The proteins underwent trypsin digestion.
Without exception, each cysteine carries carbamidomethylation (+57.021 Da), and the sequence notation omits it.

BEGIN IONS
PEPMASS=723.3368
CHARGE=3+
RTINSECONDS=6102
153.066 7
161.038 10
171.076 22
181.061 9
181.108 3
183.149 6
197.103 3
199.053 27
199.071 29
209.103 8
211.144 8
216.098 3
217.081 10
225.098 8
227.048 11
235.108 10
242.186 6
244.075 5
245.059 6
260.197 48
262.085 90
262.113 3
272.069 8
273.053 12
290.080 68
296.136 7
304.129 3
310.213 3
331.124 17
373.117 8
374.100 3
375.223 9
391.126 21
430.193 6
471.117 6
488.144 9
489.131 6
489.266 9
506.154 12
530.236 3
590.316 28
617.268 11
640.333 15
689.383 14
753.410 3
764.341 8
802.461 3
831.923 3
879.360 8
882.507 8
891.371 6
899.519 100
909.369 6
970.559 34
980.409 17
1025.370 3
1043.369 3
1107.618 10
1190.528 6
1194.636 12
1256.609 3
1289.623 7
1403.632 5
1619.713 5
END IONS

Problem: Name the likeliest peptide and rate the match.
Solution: CETDFSSFSHAPLVTNDLK (confidence 99%)

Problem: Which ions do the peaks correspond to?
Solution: 260.197 y2 | 375.223 y3 | 489.266 y4 | 590.316 y5 | 689.383 y6 | 802.461 y7 | 899.519 y8 | 970.559 y9 | 1107.618 y10 | 1194.636 y11 | 831.923 y15²⁺ | 290.080 b2 | 391.126 b3 | 506.154 b4 | 242.186 y2-H2O | 272.069 b2-H2O | 373.117 b3-H2O | 488.144 b4-H2O | 1043.369 b9-H2O | 262.085 a2 | 181.108 int(HA-CO) | 183.149 int(PL-CO) | 197.103 int(SH-CO) | 199.071 int(TD-H2O) | 209.103 int(HA) | 211.144 int(PL) | 216.098 int(TN) | 217.081 int(TD) | 225.098 int(SH) | 235.108 int(FS) | 296.136 int(SHA) | 310.213 int(PLV) | 331.124 int(TND) | 430.193 int(VTND) | 640.333 int(PLVTND)

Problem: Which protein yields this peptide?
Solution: 4-hydroxy-tetrahydrodipicolinate reductase (dapB, P94844, Helicobacter pylori), residues 38 to 56.

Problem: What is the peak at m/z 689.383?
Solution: What appears at m/z 689.383 is y6, namely the last 6 residues (VTNDLK), charge 1+.